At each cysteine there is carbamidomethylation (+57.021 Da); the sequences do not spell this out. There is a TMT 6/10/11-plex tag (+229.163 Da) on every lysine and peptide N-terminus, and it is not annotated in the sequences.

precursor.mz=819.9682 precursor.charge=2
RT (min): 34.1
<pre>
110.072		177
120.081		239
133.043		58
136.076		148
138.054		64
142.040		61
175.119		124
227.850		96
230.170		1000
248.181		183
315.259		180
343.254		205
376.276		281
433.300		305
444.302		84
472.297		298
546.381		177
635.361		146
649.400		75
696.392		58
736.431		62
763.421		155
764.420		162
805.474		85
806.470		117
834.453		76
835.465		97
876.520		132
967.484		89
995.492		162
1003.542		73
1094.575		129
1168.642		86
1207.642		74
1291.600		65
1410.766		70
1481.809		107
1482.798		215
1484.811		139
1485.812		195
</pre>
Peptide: LEYQACVLGK [0.99]
Mods: only the fixed ones
Calculated mass: 1637.9217 Da
Error: +0.1 ppm
Intensity explained: 53%
Bonds covered: 8 of 9
Protein: Testican-3 (SPOCK3, Q9BQ16)
Organism: Homo sapiens
What each peak is: {"230.170": "intact tag", "433.300": "y2", "472.297": "b2", "376.276": "y1", "343.254": "b1", "315.259": "a1", "546.381": "y3", "763.421": "b4", "136.076": "imm Y", "635.361": "b3", "876.520": "y6", "805.474": "y5", "444.302": "a2", "834.453": "b5", "133.043": "imm C(cam)"}

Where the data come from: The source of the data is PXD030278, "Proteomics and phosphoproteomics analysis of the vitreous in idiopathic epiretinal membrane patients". The sample comes from Homo sapiens. Conditions of this sample: material: vitreous humor. Protein cleavage by trypsin. Fragmentation by HCD; spectra measured on Orbitrap Exploris 480.